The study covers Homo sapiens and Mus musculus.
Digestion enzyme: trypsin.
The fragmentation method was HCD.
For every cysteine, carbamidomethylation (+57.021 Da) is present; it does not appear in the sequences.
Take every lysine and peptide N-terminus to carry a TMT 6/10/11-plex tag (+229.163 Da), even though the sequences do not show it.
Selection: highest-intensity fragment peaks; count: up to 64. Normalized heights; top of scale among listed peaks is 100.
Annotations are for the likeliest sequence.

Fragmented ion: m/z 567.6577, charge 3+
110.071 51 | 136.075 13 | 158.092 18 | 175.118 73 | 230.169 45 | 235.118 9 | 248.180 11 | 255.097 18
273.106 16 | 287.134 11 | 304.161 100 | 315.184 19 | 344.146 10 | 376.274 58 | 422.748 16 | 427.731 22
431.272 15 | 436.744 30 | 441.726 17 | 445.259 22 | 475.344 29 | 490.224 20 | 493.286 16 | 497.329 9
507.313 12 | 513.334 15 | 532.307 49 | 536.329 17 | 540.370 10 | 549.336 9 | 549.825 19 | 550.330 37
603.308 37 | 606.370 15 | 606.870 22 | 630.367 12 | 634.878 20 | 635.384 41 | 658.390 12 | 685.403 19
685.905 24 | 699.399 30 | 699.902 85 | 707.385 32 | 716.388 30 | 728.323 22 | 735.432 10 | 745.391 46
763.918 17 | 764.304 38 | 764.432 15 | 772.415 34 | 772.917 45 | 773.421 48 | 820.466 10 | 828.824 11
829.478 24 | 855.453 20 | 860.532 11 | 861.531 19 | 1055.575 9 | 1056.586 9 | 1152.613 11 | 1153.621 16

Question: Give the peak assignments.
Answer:
- 175.118: y(1)
- 304.161: y(2)
- 490.224: y(4)
- 603.308: y(5)
- 716.388: y(6)
- 829.478: y(7)
- 1055.575: y(9)
- 1152.613: y(10)
- 549.336: b(2)
- 436.744: b(5)++
- 493.286: b(6)++
- 549.825: b(7)++
- 606.370: b(8)++
- 634.878: b(9)++
- 699.399: b(10)++
- 763.918: b(11)++
- 158.092: y(1)-NH3
- 287.134: y(2)-NH3
- 532.307: b(2)-NH3
- 315.184: b(3)-NH3++
- 855.453: b(5)-NH3
- 136.075: Imm-Y
- 230.169: cleaved tag
- 606.870: b(8)++ M+1
- 1056.586: y(9) M+1
- 1153.621: y(10) M+1

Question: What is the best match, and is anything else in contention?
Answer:
  YRPPELLLGEER [near certain]

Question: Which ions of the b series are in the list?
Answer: b2, b5, b6, b7, b8, b9, b10 and b11.

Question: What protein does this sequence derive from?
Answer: Cyclin-dependent kinase 12 (CDK12, Q9NYV4, Homo sapiens), residues 901 to 912; the same sequence is also encoded elsewhere (other genes: 3).

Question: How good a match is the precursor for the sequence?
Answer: With a calculated m/z of 567.6559, the error comes to +3.1 ppm.

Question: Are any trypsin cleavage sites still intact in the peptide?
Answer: None were missed.